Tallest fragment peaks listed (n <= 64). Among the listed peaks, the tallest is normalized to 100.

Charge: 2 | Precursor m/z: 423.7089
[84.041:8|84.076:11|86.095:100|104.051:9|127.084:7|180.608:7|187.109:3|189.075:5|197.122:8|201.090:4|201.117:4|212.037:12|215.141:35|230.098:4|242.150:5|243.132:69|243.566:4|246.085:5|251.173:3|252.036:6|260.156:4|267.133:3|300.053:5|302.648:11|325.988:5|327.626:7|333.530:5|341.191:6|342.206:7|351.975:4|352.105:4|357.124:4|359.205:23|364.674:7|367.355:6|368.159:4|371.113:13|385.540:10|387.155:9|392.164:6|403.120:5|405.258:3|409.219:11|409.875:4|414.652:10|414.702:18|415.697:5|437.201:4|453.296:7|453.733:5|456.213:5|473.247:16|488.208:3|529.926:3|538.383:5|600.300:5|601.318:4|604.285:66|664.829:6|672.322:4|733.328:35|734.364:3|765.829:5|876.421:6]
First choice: LEMNPSR (90%)
Mods: none
Formula: C34H59N11O12S
Precursor mass error: -3.9 ppm
Share of listed intensity explained: 57%
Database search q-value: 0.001
Protein match: NADH:ubiquinone oxidoreductase intermediate-associated protein 30 domain-containing protein (L484_007120, W9RRQ8)
Protein positions: 257-263
Neutral mass: 845.403 Da
Residues the ladder does not order: P5-R7
Assignments: 86.095 = Imm-L/I; 104.051 = Imm-M; 215.141 = a2; 243.132 = b2; 302.648 = y5++; 341.191 = y3-H2O; 359.205 = y3; 414.702 = prec-H2O++; 456.213 = y4-NH3; 473.247 = y4; 488.208 = b4; 604.285 = y5; 733.328 = y6

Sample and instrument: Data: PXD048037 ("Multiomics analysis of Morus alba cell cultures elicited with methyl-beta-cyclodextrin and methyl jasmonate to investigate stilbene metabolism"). Sample origin: Morus alba. Experimental condition: material: suspension culture cells; extract: total protein, phenol extraction, tryptic digest. Proteins were digested with trypsin. Setup: 6550 iFunnel Q-TOF LC/MS, CID.